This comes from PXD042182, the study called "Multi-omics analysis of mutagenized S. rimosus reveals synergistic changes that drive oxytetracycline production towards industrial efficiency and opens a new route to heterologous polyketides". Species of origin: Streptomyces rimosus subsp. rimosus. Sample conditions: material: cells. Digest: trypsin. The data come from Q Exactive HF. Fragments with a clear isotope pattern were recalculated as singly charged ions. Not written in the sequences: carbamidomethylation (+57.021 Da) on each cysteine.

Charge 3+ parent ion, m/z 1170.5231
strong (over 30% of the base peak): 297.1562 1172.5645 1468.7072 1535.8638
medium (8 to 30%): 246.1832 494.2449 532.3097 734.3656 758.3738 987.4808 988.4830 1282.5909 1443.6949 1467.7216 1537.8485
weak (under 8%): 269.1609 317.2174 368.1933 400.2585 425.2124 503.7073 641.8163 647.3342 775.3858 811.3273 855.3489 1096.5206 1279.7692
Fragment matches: {"y2": 246.18, "y3": 317.22, "y6": 532.31, "y7": 647.33, "y8": 775.39, "y10": 987.48, "y10²⁺": 494.24, "y15": 1467.72, "y15²⁺": 734.37, "b4": 297.16, "b5": 368.19, "b6": 425.21, "y8-NH3": 758.37, "y13-NH3": 1282.59, "a4": 269.16}
Peptide: GAPAAGPESGSGAGEQAADTDSGTPAQPSPDQDSGAAVK
Confidence: fairly confident
Calculated mass: 3508.5462 Da | Error: +0.4 ppm | Intensity explained: 39% | Cleavages seen: 10 of 38 | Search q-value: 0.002 | From protein: SPFH domain / Band 7 family protein (SRIMR7_26010, A0ABY3Z5P4) | Residues: 47-85 | Measured neutral mass: 3508.547 Da | Cleavage: one end was not made by the enzyme